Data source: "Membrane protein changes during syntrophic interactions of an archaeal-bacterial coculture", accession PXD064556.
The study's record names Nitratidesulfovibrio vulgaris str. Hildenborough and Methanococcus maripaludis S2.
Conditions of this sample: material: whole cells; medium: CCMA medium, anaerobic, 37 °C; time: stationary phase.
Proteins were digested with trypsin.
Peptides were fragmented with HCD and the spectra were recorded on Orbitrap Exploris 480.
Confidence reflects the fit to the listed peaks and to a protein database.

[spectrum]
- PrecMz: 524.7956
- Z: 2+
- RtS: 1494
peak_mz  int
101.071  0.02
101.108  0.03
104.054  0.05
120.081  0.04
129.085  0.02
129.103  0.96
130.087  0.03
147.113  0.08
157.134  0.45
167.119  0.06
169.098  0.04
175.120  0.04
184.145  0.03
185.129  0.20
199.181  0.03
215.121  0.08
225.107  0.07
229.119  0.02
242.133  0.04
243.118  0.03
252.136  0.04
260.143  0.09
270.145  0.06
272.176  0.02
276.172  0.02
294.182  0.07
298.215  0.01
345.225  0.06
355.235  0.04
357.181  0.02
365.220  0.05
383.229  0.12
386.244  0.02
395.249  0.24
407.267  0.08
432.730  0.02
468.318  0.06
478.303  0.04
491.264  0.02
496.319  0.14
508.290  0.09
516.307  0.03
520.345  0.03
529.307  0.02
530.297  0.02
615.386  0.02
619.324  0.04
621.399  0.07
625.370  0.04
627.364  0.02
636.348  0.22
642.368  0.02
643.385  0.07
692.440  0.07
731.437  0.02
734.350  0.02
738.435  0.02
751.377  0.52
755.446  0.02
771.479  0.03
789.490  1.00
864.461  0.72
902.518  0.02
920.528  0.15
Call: AIIDQYGIR
Confidence: 0.99
Modifications: none
Formula: C47H77N13O14
Calculated monoisotopic mass: 1047.5713 Da
Error: +5.1 ppm
Intensity explained: 37%
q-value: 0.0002
Protein match: acetate--CoA ligase (ADP-forming) (acd, Q6M0L7)
Precursor neutral mass: 1047.577 Da
Order not shown by the fragments: A1-I2, G7-I8
Annotation:
| m/z | ion |
|---|---|
| 101.071 | Q immonium |
| 157.134 | a2 |
| 167.119 | b2-18 |
| 175.120 | y1 |
| 185.129 | b2 |
| 298.215 | b3 |
| 345.225 | y3 |
| 357.181 | IDQ internal |
| 432.730 | y7(2+) |
| 491.264 | y4-17 |
| 508.290 | y4 |
| 619.324 | y5-17 |
| 636.348 | y5 |
| 734.350 | y6-17 |
| 751.377 | y6 |
| 864.461 | y7 |
Probably mixed in: KMPATILFK (2+, m/z 524.82): y1 147.113, b2 260.143, y2 294.182, y3 407.267, y5 621.399, b6 642.368, y6 692.440, y7 789.490, b8 902.518, y8 920.528